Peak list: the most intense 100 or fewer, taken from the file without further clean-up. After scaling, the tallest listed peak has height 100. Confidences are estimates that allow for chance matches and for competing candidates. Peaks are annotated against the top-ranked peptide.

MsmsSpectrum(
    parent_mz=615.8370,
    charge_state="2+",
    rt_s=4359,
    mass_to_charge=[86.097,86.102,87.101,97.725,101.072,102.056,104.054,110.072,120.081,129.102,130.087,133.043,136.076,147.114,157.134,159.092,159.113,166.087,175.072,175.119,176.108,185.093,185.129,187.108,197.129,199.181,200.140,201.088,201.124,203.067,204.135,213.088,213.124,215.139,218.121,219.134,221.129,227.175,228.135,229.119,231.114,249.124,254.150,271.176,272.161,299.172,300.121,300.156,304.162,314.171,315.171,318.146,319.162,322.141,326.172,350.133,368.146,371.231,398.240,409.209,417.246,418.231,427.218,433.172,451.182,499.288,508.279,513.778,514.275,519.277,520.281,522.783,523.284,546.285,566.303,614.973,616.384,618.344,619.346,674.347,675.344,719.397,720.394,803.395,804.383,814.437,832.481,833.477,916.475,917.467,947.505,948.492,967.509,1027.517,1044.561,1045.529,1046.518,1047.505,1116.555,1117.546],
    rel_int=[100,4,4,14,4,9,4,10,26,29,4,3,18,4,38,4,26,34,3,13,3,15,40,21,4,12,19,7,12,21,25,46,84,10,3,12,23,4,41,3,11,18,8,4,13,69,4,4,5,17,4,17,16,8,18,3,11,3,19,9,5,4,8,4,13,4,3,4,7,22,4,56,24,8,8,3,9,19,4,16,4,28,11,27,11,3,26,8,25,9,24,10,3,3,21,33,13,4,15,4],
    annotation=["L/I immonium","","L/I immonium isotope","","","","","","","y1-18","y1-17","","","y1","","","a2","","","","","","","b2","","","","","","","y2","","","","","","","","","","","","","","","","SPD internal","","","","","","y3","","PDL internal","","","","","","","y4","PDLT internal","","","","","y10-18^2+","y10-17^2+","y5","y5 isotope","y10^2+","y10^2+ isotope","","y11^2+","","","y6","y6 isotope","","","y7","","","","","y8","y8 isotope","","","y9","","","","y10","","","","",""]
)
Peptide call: VSPDLTVTVN[Deamidated]GK 99%
Modifications: deamidation on N10 | Theoretical neutral mass: 1229.6503 Da | Precursor error: +7.4 ppm | Explained intensity: 34% | Backbone bonds with an ion: 11 of 11 | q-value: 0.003 | Order not shown by the fragments: none

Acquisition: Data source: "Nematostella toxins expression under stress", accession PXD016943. The sample was sourced from Nematostella vectensis. Three female polyps per tube frozen in liquid nitrogen, lysed in 8 M urea/400 mM ammonium bicarbonate, centrifuged, BCA assay; 10 µg protein analysed by LC-MS/MS on Q Exactive Plus, label-free quantification, technical triplicates. Recorded for this sample: material: whole polyps (3 females pooled); strain: North Carolina population; treatment: control (20 °C, normal conditions). The peptides come from proteins digested with trypsin. Fragmentation method: HCD.